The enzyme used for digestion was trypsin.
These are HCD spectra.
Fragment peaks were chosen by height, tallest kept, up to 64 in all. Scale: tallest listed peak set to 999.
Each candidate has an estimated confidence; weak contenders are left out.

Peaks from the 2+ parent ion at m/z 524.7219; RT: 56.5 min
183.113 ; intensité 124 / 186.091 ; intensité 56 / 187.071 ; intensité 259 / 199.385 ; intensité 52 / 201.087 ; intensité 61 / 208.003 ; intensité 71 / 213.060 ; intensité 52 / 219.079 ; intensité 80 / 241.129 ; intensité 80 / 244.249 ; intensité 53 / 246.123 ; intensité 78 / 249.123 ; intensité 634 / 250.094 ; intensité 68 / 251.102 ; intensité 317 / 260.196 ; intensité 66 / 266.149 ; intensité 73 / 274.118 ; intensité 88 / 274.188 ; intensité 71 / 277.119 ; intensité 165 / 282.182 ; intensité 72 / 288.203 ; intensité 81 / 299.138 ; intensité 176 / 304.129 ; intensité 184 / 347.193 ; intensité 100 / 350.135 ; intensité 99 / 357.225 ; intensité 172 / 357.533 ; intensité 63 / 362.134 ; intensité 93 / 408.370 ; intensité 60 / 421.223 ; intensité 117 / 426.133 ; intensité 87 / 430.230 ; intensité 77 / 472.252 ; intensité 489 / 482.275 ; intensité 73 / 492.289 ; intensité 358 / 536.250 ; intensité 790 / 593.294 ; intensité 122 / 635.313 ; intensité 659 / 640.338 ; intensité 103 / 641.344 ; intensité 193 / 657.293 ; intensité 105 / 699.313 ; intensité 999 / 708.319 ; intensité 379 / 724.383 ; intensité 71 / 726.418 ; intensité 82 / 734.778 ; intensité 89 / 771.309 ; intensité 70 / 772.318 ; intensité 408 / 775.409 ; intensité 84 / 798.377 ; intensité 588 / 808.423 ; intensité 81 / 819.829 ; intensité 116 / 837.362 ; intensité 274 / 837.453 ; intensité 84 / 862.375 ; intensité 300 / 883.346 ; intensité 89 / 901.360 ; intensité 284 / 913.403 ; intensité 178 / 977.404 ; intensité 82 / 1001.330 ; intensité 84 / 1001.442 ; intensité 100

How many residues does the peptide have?
The peptide is 8 residues long.

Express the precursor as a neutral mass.
The m/z less the proton mass (1.00728), all multiplied by 2, is 1047.429 Da.

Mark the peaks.
187.071 (b2); 274.188 (y2); 350.135 (b3); 357.225 (y3-64); 421.223 (y3); 426.133 (int. YDM[Oxidation]); 472.252 (y4-64); 536.250 (y4); 635.313 (y5-64); 699.313 (y5); 798.377 (y6-64); 862.375 (y6); 913.403 (y7-64); 977.404 (y7)

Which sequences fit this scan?
ADYYDM[Oxidation]VR
Confidence in the match: almost certain
Likely also present: FEDYM[Oxidation]AEK (2+), giving 277.119 (b2); 347.193 (y3); 657.293 (y5); 772.318 (y6); 901.360 (y7)